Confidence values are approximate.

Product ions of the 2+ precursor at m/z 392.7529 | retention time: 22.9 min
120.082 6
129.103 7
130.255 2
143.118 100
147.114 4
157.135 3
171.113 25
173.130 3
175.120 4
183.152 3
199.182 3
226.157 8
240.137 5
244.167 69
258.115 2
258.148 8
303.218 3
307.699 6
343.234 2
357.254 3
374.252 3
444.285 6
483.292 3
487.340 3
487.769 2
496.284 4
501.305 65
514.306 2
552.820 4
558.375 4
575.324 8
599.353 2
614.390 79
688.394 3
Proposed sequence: GLLGSLPK
Assignment confidence: 0.99
Modified residues: none; Molecular formula: C36H65N9O10; Backbone bonds with an ion: 6 of 7; Source protein: ABC transporter (DEACI_1385, A0A8S0XWI3); Taxon: Acididesulfobacillus acetoxydans
Ions assigned:
129.10	y1-18
143.12	a2
147.11	y1
171.11	b2
226.16	y2-18
240.14	int. LGS-18
244.17	y2
258.15	int. LGS
307.70	y6^2
357.25	y3
444.29	y4
483.29	y5-18
501.31	y5
614.39	y6

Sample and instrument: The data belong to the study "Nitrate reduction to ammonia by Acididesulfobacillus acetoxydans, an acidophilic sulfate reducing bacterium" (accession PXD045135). Species: Acididesulfobacillus acetoxydans. Sample details: strain: DSM 29876; material: cells; medium: anoxic basal medium with glycerol and yeast extract; time: mid-exponential phase; treatment: nitrate as electron acceptor (20 mM nitrate). Cleaved with trypsin. Mass spectrometer Orbitrap Exploris 480, fragmentation HCD.